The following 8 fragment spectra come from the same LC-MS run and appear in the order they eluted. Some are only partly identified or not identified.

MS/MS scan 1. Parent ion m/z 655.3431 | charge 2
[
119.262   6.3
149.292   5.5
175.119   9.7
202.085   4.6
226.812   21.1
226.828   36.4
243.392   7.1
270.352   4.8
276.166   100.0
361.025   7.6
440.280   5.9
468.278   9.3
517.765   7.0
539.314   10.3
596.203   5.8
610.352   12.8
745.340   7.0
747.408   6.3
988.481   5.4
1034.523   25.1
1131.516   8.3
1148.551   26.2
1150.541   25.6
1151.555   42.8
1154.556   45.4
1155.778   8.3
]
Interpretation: (+304.21)-YAAHTADTR
Confidence: near certain
Precursor neutral mass: 1308.672 Da
Ions assigned: y_2+ (276.17) | b_7+ (1034.52) | b_3+ (610.35) | b_2+ (539.31) | y_1+ (175.12) | b_1+ (468.28) | b_7++ (517.77) | b_4+ (747.41) | a_1+ (440.28)

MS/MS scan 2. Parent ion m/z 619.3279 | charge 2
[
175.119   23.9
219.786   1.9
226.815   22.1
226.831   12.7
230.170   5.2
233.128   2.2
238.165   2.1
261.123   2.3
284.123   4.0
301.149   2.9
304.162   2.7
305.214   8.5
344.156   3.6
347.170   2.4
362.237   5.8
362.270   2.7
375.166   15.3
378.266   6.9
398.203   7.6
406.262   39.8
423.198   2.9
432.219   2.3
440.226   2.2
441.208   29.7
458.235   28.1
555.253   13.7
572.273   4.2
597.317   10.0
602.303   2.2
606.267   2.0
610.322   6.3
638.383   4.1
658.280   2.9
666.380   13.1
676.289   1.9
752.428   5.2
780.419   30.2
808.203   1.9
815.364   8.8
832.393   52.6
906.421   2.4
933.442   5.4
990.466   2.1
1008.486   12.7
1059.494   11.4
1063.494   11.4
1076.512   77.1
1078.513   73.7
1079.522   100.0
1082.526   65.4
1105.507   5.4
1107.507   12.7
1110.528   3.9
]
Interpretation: (+304.21)-TPYNPGER
Confidence: very likely
Precursor neutral mass: 1236.641 Da
Ions assigned: y_7+ (832.39) | b_1+ (406.26) | b_4+ (780.42) | y_4-NH3+ (441.21) | y_4+ (458.24) | y_1+ (175.12) | internal-PYN (375.17) | y_5-NH3+ (555.25) | b_3+ (666.38) | y_7-NH3+ (815.36) | tag ion (305.21) | a_1+ (378.27) | p-H2O++ (610.32) | a_4+ (752.43) | y_5+ (572.27) | a_3+ (638.38) | internal-PGE (284.12) | y_3-NH3+ (344.16) | internal-PYNPGE (658.28) | y_2+ (304.16) | y_4-H2O+ (440.23)

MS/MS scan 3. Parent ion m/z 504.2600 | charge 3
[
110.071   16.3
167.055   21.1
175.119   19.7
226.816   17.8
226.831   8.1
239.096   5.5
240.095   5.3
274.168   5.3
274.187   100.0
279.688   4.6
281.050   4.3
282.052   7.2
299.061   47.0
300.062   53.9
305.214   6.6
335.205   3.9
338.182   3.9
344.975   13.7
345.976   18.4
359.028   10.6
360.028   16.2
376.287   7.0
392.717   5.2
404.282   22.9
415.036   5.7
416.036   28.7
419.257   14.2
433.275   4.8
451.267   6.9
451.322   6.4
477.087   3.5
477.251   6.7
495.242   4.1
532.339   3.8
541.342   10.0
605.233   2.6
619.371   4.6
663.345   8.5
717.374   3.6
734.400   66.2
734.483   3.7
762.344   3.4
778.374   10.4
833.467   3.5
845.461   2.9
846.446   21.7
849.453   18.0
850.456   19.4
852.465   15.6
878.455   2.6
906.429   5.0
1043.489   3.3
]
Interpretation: (+304.21)-VHQDM(+15.99)ELYR
Confidence: very likely
Precursor neutral mass: 1509.758 Da
Ions assigned: b_1+ (404.28) | y_1+ (175.12) | imm. H (110.07) | y_6-CH4SO+ (778.37) | b_2+ (541.34) | y_5-CH4SO+ (663.35) | a_1+ (376.29) | y_3+ (451.27) | tag ion (305.21) | b_4++ (392.72) | y_7-CH4SO+ (906.43) | y_2+ (338.18) | b_3++ (335.21) | y_8-CH4SO+ (1043.49)

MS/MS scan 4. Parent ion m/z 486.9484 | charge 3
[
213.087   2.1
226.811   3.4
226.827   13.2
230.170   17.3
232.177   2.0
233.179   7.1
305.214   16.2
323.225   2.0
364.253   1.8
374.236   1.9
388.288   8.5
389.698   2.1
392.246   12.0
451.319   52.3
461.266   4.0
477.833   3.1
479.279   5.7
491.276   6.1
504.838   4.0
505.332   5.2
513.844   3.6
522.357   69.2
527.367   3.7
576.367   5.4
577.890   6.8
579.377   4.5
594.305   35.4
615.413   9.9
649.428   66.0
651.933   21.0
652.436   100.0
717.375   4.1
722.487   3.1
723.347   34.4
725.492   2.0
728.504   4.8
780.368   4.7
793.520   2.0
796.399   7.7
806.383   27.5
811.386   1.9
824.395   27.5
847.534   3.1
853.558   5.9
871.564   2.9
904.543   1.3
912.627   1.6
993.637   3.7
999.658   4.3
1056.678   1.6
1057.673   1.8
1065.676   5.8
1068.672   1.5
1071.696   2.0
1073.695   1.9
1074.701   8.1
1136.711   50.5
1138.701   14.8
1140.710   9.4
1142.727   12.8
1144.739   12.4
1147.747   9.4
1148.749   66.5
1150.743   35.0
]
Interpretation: (+304.21)-SSDETIAK(+304.21)
Confidence: near certain
Precursor neutral mass: 1457.823 Da
Ions assigned: y_2+ (522.36) | y_1+ (451.32) | b_3+ (594.31) | b_4+ (723.35) | b_5-H2O+ (806.38) | b_5+ (824.40) | tag ion (305.21) | b_1+ (392.25) | a_5+ (796.40) | b_2+ (479.28) | y_2-NH3+ (505.33) | b_2-H2O+ (461.27) | a_1+ (364.25)

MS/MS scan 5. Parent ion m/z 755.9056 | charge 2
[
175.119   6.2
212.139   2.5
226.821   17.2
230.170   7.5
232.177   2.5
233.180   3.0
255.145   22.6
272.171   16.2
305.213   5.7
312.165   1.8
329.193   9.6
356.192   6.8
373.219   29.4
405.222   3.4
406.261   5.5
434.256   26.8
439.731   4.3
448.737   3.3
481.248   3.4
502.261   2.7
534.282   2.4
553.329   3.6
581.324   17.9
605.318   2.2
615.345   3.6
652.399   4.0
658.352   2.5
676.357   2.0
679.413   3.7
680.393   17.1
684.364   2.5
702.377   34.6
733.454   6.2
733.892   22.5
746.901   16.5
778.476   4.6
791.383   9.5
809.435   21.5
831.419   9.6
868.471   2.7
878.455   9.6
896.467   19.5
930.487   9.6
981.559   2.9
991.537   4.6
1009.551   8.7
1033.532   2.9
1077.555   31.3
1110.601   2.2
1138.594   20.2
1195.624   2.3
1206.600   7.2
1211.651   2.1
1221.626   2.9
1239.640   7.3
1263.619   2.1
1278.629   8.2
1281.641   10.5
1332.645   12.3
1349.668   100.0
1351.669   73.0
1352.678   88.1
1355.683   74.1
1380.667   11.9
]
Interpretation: (+304.21)-EFVESLETPR
Confidence: near certain
Precursor neutral mass: 1509.797 Da
Ions assigned: y_6+ (702.38) | y_9+ (1077.56) | y_3+ (373.22) | b_1+ (434.26) | y_2-NH3+ (255.15) | b_4+ (809.44) | b_7+ (1138.59) | b_5+ (896.47) | b_2+ (581.32) | b_3+ (680.39) | p-H2O++ (746.90) | y_2+ (272.17) | y_8+ (930.49) | y_7+ (831.42) | b_5-H2O+ (878.46) | b_6+ (1009.55) | b_8+ (1239.64) | y_3-NH3+ (356.19) | y_1+ (175.12) | tag ion (305.21) | a_1+ (406.26) | b_6-H2O+ (991.54) | a_3+ (652.40) | y_5+ (615.35) | a_2+ (553.33) | a_6+ (981.56) | b_8-H2O+ (1221.63) | y_4+ (502.26) | a_5+ (868.47) | y_6-H2O+ (684.36) | a_7+ (1110.60) | a_8+ (1211.65)

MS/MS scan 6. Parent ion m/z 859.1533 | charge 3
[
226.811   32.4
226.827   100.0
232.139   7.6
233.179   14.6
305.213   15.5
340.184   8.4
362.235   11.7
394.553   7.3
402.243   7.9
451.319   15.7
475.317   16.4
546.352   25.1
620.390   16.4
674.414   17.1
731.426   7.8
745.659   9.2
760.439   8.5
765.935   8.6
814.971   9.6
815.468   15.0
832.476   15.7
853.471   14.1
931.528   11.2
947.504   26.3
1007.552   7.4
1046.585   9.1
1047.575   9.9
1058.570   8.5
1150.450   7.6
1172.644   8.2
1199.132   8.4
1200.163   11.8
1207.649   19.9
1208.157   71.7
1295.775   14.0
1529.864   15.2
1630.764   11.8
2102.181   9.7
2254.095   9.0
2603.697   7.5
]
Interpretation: (+304.21)-GLAQGTDVSFGSFGLK(+304.21)AVGR
Confidence: near certain
Precursor neutral mass: 2574.438 Da
Ions assigned: b_7+ (947.50) | b_3+ (546.35) | b_4+ (674.41) | b_2+ (475.32) | b_6+ (832.48) | tag ion (305.21) | y_12+ (1529.86) | y_13++ 13C (815.47) | p-NH3+++ (853.47) | y_10+ (1295.78) | b_1+ (362.24) | y_13++ (814.97) | b_8+ (1046.59) | b_18++ (1172.64) | y_4+ (402.24) | b_5+ (731.43) | y_2+ (232.14)

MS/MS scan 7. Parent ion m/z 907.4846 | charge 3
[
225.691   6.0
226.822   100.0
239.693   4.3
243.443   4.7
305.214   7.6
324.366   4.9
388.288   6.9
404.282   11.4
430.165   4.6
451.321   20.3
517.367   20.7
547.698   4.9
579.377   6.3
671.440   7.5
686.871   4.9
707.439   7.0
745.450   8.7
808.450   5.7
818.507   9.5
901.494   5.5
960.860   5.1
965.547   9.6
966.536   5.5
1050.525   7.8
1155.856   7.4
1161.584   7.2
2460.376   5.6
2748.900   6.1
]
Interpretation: (+304.21)-VIPGFM(+15.99)IQGGGFTEQMQQK(+304.21)
Confidence: near certain
Precursor neutral mass: 2719.432 Da
Ions assigned: b_2+ (517.37) | y_1+ (451.32) | b_1+ (404.28) | b_6+ (965.55) | b_5+ (818.51) | tag ion (305.21) | b_4+ (671.44) | y_3+ (707.44) | y_2+ (579.38) | y_5+ (966.54)

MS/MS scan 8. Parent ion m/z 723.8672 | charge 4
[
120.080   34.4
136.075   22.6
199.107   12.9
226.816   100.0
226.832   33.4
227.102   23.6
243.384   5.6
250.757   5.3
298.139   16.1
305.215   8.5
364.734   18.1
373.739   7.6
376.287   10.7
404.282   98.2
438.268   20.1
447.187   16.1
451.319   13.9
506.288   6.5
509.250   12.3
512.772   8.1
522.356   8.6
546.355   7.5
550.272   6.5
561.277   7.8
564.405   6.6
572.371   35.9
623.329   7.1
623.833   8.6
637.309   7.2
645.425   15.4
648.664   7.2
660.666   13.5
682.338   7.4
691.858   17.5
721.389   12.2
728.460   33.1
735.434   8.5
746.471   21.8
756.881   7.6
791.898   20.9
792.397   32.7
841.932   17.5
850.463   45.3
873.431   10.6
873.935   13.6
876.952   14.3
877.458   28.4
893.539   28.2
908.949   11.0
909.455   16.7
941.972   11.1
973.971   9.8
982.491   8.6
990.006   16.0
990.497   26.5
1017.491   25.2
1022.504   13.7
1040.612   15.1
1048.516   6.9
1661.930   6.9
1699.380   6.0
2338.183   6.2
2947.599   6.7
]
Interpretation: (+304.21)-VPAYDPEAVAEHAIGMMM(+15.99)TLNRR
Confidence: long shot
Could also be: (+304.21)-VPAYDPEAVAEHAIGMM(+15.99)MTLNRR (long shot); (+304.21)-VPAYDPEAVAEHAIGM(+15.99)MMTLNRR (long shot)
Precursor neutral mass: 2891.440 Da
Ions assigned, assuming the first: b_1+ (404.28) | b_5+ (850.46) | b_3+ (572.37) | b_12++ (792.40) | y_16-CH4SO++ 13C (877.46) | imm. Y (136.08) | y_16++ 13C (909.46) | internal-PEA (298.14) | internal-PAYD (447.19) | y_16-CH4SO++ (876.95) | y_15++ 13C (873.94) | y_16++ (908.95) | a_1+ (376.29) | y_15++ (873.43) | tag ion (305.22) | b_4+ (735.43)

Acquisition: The enzyme used for digestion was trypsin. The peptides were measured on Orbitrap Fusion Lumos.